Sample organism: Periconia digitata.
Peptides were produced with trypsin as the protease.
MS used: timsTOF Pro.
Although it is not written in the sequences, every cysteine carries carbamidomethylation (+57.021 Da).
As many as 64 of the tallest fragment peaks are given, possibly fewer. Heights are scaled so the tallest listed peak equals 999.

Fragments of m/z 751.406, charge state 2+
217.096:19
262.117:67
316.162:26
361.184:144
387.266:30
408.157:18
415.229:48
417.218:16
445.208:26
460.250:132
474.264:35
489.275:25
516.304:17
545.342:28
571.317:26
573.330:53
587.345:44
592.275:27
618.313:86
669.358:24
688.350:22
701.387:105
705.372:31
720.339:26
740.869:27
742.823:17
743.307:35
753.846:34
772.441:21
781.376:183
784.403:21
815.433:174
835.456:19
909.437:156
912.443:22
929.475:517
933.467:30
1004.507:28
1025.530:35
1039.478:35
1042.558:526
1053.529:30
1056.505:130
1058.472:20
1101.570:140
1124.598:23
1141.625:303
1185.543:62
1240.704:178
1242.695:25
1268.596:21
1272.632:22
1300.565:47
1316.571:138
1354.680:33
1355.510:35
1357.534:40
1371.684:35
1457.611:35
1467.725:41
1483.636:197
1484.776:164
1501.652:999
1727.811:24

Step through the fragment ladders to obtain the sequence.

Charge 2+ and m/z 751.406 put the neutral mass of the precursor at 1500.797 Da.

y ladder as read from the C-terminus, with water plus a proton (19.018) as the base:
y? 387.266: +368.248 = an open gap
y? 516.304: +129.038 = E
y? 587.345: +71.041 = A
y? 701.387: +114.042 = N
y? 815.433: +114.046 = N
y? 929.475: +114.042 = N
y? 1042.558: +113.083 = L/I
y? 1141.625: +99.067 = V
y? 1240.704: +99.079 = V
From the end of the y ladder to the whole peptide (MH+): 261.10 = a gap, perhaps F + N

The b ladder begins at 1.007 (a proton) and is read from the N-terminus:
b2 262.117: +261.110 = a gap, perhaps F + N
b3 361.184: +99.067 = V
b4 460.250: +99.066 = V
b5 573.330: +113.080 = L/I

These singly charged ions give only part of the sequence: <261.110>VVLNNNAE<368.248>. L stands for leucine or isoleucine, which have the same mass.

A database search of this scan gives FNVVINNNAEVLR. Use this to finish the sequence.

- FN: calculated 261.111, observed 261.110
- VLR: calculated 368.254, observed 368.248
Its calculated mass is 1500.805 Da, and the precursor gives 1500.797.

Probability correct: 0.99
Peak labels: 1042.558 y9; 929.475 y8; 1141.625 y10; 1240.704 y11; 815.433 y7; 361.184 b3; 460.250 b4; 701.387 y6; 262.117 b2; 573.330 b5; 587.345 y5; 1025.530 y9-NH3; 387.266 y3; 545.342 a5; 571.317 y10++; 669.358 y12-NH3++; 1124.598 y10-NH3; 912.443 y8-NH3; 784.403 b7-NH3; 516.304 y4
Probably co-isolated: AIMEFQYESINR, 2+, precursor 750.86. Ions: 445.208 b4; 489.275 y4; 592.275 b5; 618.313 y5; 781.376 y6; 909.437 y7; 1056.505 y8; 1185.543 y9